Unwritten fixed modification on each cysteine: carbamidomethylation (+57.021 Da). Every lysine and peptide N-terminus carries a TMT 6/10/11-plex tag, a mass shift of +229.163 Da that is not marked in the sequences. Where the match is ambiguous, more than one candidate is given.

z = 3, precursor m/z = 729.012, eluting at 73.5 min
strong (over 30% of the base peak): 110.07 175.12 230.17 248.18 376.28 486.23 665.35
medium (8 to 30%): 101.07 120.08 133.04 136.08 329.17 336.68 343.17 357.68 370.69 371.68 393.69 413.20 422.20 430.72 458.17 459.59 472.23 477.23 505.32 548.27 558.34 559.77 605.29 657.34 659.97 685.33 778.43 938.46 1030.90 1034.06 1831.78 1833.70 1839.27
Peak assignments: 376.28 = y1, 505.32 = y2, 665.35 = y3, 778.43 = y4, 938.46 = y5, 548.27 = b3, 685.33 = b4, 343.17 = b4(2+), 393.69 = b5(2+), 422.20 = b6(2+), 486.23 = b7(2+), 559.77 = b8(2+), 413.20 = b6-18(2+), 477.23 = b7-18(2+), 657.34 = a4, 101.07 = Q immonium, 110.07 = H immonium, 120.08 = F immonium, 133.04 = C(cam) immonium, 230.17 = intact tag
Rank 1: CGTHTGQFECICEK
How sure: 99%
Other candidates: none in contention
Modified residues: only the fixed ones | Calculated monoisotopic mass: 2184.0168 Da | Explained intensity: 62% | Cleavages seen: 11 of 13 | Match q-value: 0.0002 | Protein's organism: Mus musculus | Order not fixed by the main ion series: C1-T3

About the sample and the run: Taxon: Mus musculus. Conditions of this sample: material: primary lung fibroblasts; tmt channels: control, hypoosmotic, hyperosmotic, low temperature, high temperature (duplicates) mixed in one run. The enzyme used for digestion was trypsin. Peptides were fragmented with HCD and the spectra were recorded on Q Exactive.